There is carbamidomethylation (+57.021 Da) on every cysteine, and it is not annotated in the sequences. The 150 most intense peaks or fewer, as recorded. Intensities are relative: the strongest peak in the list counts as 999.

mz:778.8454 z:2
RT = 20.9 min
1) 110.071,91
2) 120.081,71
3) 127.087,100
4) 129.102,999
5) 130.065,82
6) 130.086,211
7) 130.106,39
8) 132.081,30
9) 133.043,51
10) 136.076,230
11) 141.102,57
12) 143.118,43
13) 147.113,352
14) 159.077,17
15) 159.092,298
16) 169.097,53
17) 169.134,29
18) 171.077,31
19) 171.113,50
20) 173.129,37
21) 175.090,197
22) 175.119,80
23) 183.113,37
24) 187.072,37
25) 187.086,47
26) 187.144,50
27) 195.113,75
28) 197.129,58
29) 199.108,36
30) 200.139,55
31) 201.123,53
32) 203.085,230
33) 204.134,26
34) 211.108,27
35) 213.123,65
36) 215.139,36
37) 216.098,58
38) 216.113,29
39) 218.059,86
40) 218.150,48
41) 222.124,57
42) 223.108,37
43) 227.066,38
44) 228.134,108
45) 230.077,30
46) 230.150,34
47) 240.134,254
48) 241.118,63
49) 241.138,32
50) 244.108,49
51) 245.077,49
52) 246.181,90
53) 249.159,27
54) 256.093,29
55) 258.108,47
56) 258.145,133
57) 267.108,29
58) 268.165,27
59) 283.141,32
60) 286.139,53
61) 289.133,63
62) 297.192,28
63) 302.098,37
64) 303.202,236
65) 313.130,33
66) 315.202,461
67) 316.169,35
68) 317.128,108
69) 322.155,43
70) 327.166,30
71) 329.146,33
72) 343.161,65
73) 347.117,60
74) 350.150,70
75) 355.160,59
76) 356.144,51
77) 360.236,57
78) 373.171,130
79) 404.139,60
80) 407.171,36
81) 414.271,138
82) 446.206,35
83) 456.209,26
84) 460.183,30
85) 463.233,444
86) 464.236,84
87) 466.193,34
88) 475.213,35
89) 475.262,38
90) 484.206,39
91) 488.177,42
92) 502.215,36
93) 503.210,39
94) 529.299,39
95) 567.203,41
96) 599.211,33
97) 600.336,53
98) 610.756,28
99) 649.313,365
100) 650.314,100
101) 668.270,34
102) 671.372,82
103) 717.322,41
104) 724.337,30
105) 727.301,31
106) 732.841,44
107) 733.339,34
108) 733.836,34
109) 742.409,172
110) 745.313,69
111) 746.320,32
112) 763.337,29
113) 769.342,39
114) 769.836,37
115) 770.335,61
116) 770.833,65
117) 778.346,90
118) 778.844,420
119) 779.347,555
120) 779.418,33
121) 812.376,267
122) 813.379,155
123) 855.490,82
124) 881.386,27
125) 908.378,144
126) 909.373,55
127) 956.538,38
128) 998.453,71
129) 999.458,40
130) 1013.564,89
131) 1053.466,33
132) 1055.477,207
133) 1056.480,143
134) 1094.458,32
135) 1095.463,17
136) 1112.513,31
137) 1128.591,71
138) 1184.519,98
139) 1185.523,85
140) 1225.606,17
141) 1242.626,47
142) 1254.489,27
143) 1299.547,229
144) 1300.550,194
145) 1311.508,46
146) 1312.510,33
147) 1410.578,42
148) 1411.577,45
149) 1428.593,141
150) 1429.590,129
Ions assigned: 147.113 = y1+, 246.181 = y2+, 303.202 = y3+, 463.233 = y4+, 649.313 = y5+, 812.376 = y6+, 998.453 = y7+, 1055.477 = y8+, 1184.519 = y9+, 1299.547 = y10+, 1428.593 = y11+, 258.145 = b2+, 373.171 = b3+, 502.215 = b4+, 745.313 = b6+, 908.378 = b7+, 1094.458 = b8+, 1254.489 = b9+, 1311.508 = b10+, 1410.578 = b11+, 129.102 = y1-H2O+, 130.086 = y1-NH3+, 446.206 = y4-NH3+, 240.134 = b2-H2O+, 241.118 = b2-NH3+, 355.160 = b3-H2O+, 356.144 = b3-NH3+, 484.206 = b4-H2O+, 727.301 = b6-H2O+, 230.150 = a2+, 717.322 = a6+, 770.335 = precursor-NH3++, 778.844 = precursor++, 159.077 = int EG-CO, 187.072 = int EG, 216.113 = int GW-CO, 218.059 = int CG, 227.066 = int ED-H2O, 244.108 = int GW, 245.077 = int ED, 302.098 = int DEG, 317.128 = int CGV, 322.155 = int WY-CO, 347.117 = int WC, 350.150 = int WY, 404.139 = int WCG, 407.171 = int GWY, 488.177 = int DEGW, 503.210 = int WCGV, 567.203 = int YWCG, 133.043 = C(cam) immonium, 136.076 = Y immonium, 159.092 = W immonium, 130.106 = y1-H2O+ iso1, 241.138 = b2-H2O+ iso1, 464.236 = y4+ iso1, 650.314 = y5+ iso1, 746.320 = b6+ iso1, 770.833 = precursor-NH3++ iso1, 779.347 = precursor++ iso1, 813.379 = y6+ iso1, 909.373 = b7+ iso1, 999.458 = y7+ iso1, 1056.480 = y8+ iso1, 1095.463 = b8+ iso1, 1185.523 = y9+ iso1, 1300.550 = y10+ iso1, 1312.510 = b10+ iso1, 1411.577 = b11+ iso1, 1429.590 = y11+ iso1
Candidates, best first:
1. KEDEGWYWCGVK | confident
Error: -0.2 ppm | Share of listed intensity explained: 65% | Neutral mass: 1555.676 Da | Residues whose order the peaks leave open: none

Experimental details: The peptides come from proteins digested with trypsin. MS instrument: Q Exactive | fragmentation: HCD.